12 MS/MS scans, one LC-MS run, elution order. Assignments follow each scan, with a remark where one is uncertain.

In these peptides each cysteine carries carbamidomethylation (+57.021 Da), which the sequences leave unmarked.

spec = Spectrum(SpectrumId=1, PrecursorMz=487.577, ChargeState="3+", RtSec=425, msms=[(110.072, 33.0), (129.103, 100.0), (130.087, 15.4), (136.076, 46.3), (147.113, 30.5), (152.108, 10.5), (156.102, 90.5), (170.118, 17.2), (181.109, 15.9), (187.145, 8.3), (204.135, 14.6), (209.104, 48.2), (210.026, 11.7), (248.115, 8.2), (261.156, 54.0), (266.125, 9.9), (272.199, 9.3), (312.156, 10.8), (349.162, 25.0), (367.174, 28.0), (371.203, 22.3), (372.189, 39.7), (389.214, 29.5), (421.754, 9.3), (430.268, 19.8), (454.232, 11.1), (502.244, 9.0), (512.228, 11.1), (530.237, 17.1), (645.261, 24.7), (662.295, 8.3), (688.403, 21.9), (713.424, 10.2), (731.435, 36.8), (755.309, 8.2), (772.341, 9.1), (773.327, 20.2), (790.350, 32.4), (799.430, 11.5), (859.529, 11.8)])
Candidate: HAGTYDQK(lac)VQGGK (probable, 90%)
Modified residues: lactylation on K8
Formula: C62H97N19O22
Protein's organism: Mus musculus
Peak annotations: 147.113 (y1) | 204.135 (y2) | 261.156 (y3) | 389.214 (y4) | 688.403 (y6) | 209.104 (b2) | 266.125 (b3) | 367.174 (b4) | 530.237 (b5) | 645.261 (b6) | 773.327 (b7) | 129.103 (y1-H2O) | 130.087 (y1-NH3) | 371.203 (y4-H2O) | 372.189 (y4-NH3) | 799.430 (y7-NH3) | 248.115 (b3-H2O) | 349.162 (b4-H2O) | 512.228 (b5-H2O) | 755.309 (b7-H2O) | 181.109 (a2) | 502.244 (a5) | 110.072 (immonium H) | 136.076 (immonium Y)

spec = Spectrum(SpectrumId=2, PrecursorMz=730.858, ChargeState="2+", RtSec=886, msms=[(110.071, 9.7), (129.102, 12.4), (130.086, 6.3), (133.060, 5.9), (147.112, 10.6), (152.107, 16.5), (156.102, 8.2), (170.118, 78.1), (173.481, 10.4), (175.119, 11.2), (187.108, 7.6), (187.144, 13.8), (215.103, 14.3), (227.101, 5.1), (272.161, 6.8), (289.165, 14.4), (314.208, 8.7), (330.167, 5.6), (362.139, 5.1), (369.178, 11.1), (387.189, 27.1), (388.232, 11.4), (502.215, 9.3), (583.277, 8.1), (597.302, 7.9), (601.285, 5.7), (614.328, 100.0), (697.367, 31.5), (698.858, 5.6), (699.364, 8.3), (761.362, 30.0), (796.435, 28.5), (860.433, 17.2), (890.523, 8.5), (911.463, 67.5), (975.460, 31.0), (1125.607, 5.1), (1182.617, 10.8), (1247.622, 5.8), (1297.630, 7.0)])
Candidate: VDGK(hib)DVM(ox)PEVNR (probable, 90%)
Modified residues: hydroxyisobutyrylation on K4 and oxidation on M7
Formula: C60H101N17O23S
Peak annotations: 175.119 (y1) | 289.165 (y2) | 388.232 (y3) | 614.328 (y5) | 761.362 (y6) | 860.433 (y7) | 975.460 (y8) | 215.103 (b2) | 601.285 (b5) | 597.302 (y5-NH3) | 697.367 (y6-CH4SO) | 796.435 (y7-CH4SO) | 911.463 (y8-CH4SO) | 1182.617 (y10-CH4SO) | 583.277 (b5-H2O) | 187.108 (a2) | 698.858 (precursor-CH4SO++) | 362.139 (int. DVM(ox)) | 387.189 (int. DGK(hib)) | 502.215 (int. DGK(hib)D) | 699.364 (precursor-CH4SO++ isotope)

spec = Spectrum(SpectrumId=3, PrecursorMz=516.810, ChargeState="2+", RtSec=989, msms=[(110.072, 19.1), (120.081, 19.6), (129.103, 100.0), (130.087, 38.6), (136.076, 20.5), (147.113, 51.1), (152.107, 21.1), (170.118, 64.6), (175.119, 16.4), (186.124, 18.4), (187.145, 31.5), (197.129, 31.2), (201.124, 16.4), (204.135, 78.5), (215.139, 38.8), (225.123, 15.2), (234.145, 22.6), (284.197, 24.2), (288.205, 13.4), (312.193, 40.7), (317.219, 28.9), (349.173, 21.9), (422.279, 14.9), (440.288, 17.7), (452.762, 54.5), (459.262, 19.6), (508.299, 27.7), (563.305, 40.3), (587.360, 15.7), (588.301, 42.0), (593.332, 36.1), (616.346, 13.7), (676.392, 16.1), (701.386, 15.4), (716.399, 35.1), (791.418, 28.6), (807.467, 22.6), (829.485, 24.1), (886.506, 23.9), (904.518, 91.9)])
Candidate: KPK(hib)FELGK (probable, 90%)
Modified residues: hydroxyisobutyrylation on K3
Formula: C49H81N11O13
Peak annotations: 147.113 (y1) | 204.135 (y2) | 317.219 (y3) | 593.332 (y5) | 807.467 (y6) | 904.518 (y7) | 452.762 (y7++) | 440.288 (b3) | 587.360 (b4) | 716.399 (b5) | 829.485 (b6) | 886.506 (b7) | 129.103 (y1-H2O) | 130.087 (y1-NH3) | 186.124 (y2-H2O) | 422.279 (b3-H2O) | 508.299 (precursor-NH3++) | 284.197 (int. PK(hib)-CO) | 312.193 (int. PK(hib)) | 459.262 (int. PK(hib)F) | 588.301 (int. PK(hib)FE) | 701.386 (int. PK(hib)FEL) | 120.081 (immonium F)

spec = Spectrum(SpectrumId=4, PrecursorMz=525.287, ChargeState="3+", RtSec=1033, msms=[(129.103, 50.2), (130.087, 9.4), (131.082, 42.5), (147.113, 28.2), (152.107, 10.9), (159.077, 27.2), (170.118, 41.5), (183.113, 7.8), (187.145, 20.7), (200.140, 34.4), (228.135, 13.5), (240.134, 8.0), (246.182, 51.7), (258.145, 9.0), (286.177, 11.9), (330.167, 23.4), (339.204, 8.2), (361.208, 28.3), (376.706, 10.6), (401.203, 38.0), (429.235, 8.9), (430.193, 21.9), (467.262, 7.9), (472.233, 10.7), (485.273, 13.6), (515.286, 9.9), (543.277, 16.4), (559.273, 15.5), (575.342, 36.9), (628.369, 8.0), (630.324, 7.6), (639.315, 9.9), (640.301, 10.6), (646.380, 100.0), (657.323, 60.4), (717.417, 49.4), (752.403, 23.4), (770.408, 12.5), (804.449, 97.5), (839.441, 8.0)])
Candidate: NLKEDGISAAK(hib)DVK (probable, 90%)
Modified residues: hydroxyisobutyrylation on K11
Formula: C67H116N18O25
Protein's organism: Mus musculus
Peak annotations: 147.113 (y1) | 246.182 (y2) | 361.208 (y3) | 575.342 (y4) | 646.380 (y5) | 717.417 (y6) | 804.449 (y7) | 228.135 (b2) | 485.273 (b4) | 657.323 (b6) | 770.408 (b7) | 129.103 (y1-H2O) | 130.087 (y1-NH3) | 628.369 (y5-H2O) | 339.204 (b3-NH3) | 467.262 (b4-H2O) | 639.315 (b6-H2O) | 640.301 (b6-NH3) | 752.403 (b7-H2O) | 376.706 (b7-H2O++) | 200.140 (a2) | 131.082 (int. SA-CO) | 159.077 (int. SA) | 240.134 (int. KE-H2O) | 258.145 (int. KE) | 286.177 (int. AK(hib)) | 330.167 (int. K(hib)D) | 401.203 (int. AK(hib)D) | 429.235 (int. K(hib)DV) | 430.193 (int. KEDG)

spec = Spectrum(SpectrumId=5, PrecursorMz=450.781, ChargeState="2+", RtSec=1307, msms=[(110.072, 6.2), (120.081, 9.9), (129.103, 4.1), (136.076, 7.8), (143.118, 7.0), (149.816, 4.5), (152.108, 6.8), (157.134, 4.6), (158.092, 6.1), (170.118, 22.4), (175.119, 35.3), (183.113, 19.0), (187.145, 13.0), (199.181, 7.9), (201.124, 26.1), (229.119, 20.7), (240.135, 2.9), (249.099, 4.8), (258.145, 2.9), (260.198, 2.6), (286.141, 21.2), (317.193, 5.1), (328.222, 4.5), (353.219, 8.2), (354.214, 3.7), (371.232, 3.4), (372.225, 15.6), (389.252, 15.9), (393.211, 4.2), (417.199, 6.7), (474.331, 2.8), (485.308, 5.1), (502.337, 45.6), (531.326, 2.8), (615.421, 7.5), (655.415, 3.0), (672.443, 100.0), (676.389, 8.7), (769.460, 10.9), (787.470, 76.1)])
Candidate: LDGLLK(hib)R (probable, 90%)
Modified residues: hydroxyisobutyrylation on K6
Formula: C40H73N11O12
Protein's organism: Mus musculus
Peak annotations: 175.119 (y1) | 389.252 (y2) | 502.337 (y3) | 615.421 (y4) | 672.443 (y5) | 787.470 (y6) | 229.119 (b2) | 286.141 (b3) | 158.092 (y1-NH3) | 372.225 (y2-NH3) | 485.308 (y3-NH3) | 655.415 (y5-NH3) | 769.460 (y6-H2O) | 201.124 (a2) | 258.145 (a3) | 328.222 (int. LK(hib))

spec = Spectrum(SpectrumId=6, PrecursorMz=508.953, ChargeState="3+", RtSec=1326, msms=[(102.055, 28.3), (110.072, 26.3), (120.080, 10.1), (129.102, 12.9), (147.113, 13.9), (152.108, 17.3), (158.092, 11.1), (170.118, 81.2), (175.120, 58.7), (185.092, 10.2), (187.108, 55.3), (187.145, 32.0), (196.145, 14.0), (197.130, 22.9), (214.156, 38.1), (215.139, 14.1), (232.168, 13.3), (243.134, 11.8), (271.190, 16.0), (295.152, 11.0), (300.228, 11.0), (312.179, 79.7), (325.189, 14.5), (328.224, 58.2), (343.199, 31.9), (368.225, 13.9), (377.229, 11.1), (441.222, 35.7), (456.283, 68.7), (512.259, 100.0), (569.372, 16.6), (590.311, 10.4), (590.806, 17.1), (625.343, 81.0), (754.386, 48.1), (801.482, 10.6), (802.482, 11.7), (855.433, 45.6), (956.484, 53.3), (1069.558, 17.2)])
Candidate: LK(hib)QITTELAEHR (probable, 90%)
Modified residues: hydroxyisobutyrylation on K2
Formula: C66H113N19O22
Protein's organism: Mus musculus
Peak annotations: 175.120 (y1) | 312.179 (y2) | 441.222 (y3) | 512.259 (y4) | 625.343 (y5) | 754.386 (y6) | 855.433 (y7) | 956.484 (y8) | 1069.558 (y9) | 328.224 (b2) | 456.283 (b3) | 569.372 (b4) | 158.092 (y1-NH3) | 295.152 (y2-NH3) | 590.311 (y10-H2O++) | 590.806 (y10-NH3++) | 377.229 (b6-H2O++) | 300.228 (a2) | 187.145 (int. IT-CO) | 197.130 (int. IT-H2O) | 215.139 (int. IT) | 243.134 (int. EL) | 343.199 (int. K(hib)Q) | 102.055 (immonium E) | 110.072 (immonium H)

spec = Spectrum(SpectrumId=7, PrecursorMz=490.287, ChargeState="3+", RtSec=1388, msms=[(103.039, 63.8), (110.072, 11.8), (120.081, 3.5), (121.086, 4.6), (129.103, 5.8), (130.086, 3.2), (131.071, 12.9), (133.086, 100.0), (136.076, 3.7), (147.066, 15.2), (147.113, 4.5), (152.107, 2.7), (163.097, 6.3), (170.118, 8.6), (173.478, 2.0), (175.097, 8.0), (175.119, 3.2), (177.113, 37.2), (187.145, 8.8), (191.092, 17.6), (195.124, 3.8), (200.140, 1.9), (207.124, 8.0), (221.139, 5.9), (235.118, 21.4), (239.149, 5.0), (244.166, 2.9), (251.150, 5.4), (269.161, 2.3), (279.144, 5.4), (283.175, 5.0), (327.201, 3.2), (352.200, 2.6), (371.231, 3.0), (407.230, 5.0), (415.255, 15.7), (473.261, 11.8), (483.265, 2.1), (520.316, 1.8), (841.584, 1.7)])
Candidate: unknown

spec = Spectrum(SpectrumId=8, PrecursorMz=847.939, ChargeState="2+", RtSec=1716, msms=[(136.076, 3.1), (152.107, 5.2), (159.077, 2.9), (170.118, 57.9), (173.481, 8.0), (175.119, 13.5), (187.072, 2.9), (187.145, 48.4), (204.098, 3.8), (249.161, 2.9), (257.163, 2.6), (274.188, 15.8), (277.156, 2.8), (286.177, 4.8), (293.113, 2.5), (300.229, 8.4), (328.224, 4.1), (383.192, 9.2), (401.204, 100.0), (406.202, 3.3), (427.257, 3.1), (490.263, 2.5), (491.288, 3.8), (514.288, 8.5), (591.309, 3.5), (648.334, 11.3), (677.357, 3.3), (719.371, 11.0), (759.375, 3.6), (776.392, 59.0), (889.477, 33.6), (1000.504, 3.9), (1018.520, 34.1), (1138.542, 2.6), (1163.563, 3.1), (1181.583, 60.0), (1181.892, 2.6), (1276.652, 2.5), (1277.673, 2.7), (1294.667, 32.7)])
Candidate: DAK(hib)LYEIGAGTSEVR (probable, 90%)
Modified residues: hydroxyisobutyrylation on K3
Formula: C73H119N19O27
Protein's organism: Mus musculus
Peak annotations: 175.119 (y1) | 274.188 (y2) | 490.263 (y4) | 591.309 (y5) | 648.334 (y6) | 719.371 (y7) | 776.392 (y8) | 889.477 (y9) | 1018.520 (y10) | 1181.583 (y11) | 1294.667 (y12) | 187.072 (b2) | 401.204 (b3) | 514.288 (b4) | 677.357 (b5) | 257.163 (y2-NH3) | 1000.504 (y10-H2O) | 1163.563 (y11-H2O) | 1276.652 (y12-H2O) | 383.192 (b3-H2O) | 159.077 (a2) | 249.161 (int. LY-CO) | 277.156 (int. LY) | 286.177 (int. AK(hib)) | 293.113 (int. YE) | 300.229 (int. K(hib)L-CO) | 328.224 (int. K(hib)L) | 491.288 (int. K(hib)LY) | 136.076 (immonium Y)

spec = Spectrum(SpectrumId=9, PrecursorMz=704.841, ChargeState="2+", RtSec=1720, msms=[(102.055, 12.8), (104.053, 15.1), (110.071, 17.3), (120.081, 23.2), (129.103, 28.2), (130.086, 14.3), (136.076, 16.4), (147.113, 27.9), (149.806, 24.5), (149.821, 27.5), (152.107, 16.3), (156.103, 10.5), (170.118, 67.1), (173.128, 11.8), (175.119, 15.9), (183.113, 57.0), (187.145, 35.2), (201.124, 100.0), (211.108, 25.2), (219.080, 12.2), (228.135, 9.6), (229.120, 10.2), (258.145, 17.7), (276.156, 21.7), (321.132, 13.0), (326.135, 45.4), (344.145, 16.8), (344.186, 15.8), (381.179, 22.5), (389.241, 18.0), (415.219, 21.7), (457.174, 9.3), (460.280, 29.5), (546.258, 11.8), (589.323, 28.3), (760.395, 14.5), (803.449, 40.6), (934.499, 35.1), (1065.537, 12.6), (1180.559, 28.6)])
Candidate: EVDMMK(hib)EALEK (probable, 90%)
Modified residues: hydroxyisobutyrylation on K6
Formula: C59H101N13O22S2
Protein's organism: Mus musculus
Peak annotations: 147.113 (y1) | 276.156 (y2) | 389.241 (y3) | 460.280 (y4) | 589.323 (y5) | 803.449 (y6) | 934.499 (y7) | 1065.537 (y8) | 1180.559 (y9) | 229.120 (b2) | 344.145 (b3) | 129.103 (y1-H2O) | 130.086 (y1-NH3) | 258.145 (y2-H2O) | 211.108 (b2-H2O) | 326.135 (b3-H2O) | 457.174 (b4-H2O) | 102.055 (a1) | 201.124 (a2) | 415.219 (int. K(hib)EA) | 546.258 (int. MK(hib)EA) | 104.053 (immonium M)

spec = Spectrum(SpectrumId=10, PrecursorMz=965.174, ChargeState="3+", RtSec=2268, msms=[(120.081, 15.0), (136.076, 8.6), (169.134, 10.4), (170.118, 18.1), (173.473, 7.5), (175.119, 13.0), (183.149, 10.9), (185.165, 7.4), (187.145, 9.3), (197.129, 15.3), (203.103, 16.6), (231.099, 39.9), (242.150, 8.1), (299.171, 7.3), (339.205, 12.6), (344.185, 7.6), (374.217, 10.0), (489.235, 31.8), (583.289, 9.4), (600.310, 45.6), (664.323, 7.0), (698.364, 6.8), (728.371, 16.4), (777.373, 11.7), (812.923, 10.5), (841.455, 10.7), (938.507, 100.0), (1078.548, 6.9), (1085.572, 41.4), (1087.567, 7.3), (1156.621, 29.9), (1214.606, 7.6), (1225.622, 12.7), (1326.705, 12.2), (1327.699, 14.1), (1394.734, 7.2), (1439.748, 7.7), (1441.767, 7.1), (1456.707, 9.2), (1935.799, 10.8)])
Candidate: TEISVESK(hib)HQTLQGLAFPLQPEAQR (probable, 85%); another sequence or form (unlikely, 15%)
Modified residues: hydroxyisobutyrylation on K8
Formula: C127H205N35O42
Protein's organism: Mus musculus
Peak annotations: 175.119 (y1) | 374.217 (y3) | 600.310 (y5) | 728.371 (y6) | 841.455 (y7) | 938.507 (y8) | 1085.572 (y9) | 1156.621 (y10) | 1326.705 (y12) | 231.099 (b2) | 344.185 (b3) | 1225.622 (b10) | 1439.748 (b12) | 812.923 (b14++) | 583.289 (y5-NH3) | 203.103 (a2) | 242.150 (int. LQ) | 299.171 (int. LQG) | 339.205 (int. PLQ) | 120.081 (immonium F) | 1327.699 (y12 isotope)

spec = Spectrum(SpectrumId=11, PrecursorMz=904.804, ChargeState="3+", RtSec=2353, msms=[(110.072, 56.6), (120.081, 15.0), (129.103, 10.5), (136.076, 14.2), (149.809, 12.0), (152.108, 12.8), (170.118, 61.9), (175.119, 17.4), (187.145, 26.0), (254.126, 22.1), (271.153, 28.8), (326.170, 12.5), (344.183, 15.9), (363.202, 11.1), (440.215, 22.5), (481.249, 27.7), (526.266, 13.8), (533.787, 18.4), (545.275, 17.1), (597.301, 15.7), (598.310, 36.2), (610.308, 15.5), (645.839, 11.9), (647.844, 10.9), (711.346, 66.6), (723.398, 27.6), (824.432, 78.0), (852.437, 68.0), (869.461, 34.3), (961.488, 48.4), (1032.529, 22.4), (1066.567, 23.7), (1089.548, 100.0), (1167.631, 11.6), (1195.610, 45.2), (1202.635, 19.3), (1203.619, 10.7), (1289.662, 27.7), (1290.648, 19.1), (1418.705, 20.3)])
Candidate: NRPGNALEK(hib)EVESIGAHLNAYSTR (probable, 90%)
Modified residues: hydroxyisobutyrylation on K9
Formula: C115H186N36O40
Protein's organism: Mus musculus
Peak annotations: 175.119 (y1) | 363.202 (y3) | 526.266 (y4) | 597.301 (y5) | 711.346 (y6) | 824.432 (y7) | 961.488 (y8) | 481.249 (y8++) | 1032.529 (y9) | 1089.548 (y10) | 545.275 (y10++) | 1202.635 (y11) | 1289.662 (y12) | 1418.705 (y13) | 271.153 (b2) | 610.308 (b6) | 723.398 (b7) | 852.437 (b8) | 1066.567 (b9) | 533.787 (b9++) | 1195.610 (b10) | 598.310 (b10++) | 647.844 (b11++) | 254.126 (b2-NH3) | 326.170 (int. EK(hib)-H2O) | 344.183 (int. EK(hib)) | 110.072 (immonium H) | 136.076 (immonium Y)

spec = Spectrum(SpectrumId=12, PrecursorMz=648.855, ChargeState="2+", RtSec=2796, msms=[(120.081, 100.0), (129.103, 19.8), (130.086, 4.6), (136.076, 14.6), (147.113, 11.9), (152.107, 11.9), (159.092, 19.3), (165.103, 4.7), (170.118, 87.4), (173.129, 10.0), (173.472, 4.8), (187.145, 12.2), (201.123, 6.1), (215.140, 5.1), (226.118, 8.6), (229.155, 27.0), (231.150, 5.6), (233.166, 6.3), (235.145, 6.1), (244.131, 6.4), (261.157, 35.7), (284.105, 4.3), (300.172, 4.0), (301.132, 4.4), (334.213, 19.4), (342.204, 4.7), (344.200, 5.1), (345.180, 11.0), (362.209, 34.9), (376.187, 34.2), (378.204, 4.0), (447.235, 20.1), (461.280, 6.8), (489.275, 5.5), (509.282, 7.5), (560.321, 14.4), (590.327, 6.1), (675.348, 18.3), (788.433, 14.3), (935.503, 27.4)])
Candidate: FK(hib)FLDLWNK (probable, 90%)
Modified residues: hydroxyisobutyrylation on K2
Formula: C65H93N13O15
Peak annotations: 147.113 (y1) | 261.157 (y2) | 447.235 (y3) | 560.321 (y4) | 675.348 (y5) | 788.433 (y6) | 935.503 (y7) | 362.209 (b2) | 509.282 (b3) | 129.103 (y1-H2O) | 130.086 (y1-NH3) | 244.131 (y2-NH3) | 344.200 (b2-H2O) | 345.180 (b2-NH3) | 334.213 (a2) | 300.172 (int. LW) | 301.132 (int. WN) | 342.204 (int. LDL) | 376.187 (int. FLD) | 489.275 (int. FLDL) | 120.081 (immonium F) | 159.092 (immonium W)

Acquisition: Taxon: Mus musculus. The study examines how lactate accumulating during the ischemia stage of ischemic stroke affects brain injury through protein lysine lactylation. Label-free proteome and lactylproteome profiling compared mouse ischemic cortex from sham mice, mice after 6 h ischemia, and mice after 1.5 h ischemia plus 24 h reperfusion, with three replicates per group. enzyme=trypsin. Fragment spectra were generated by HCD and measured on Q Exactive Plus.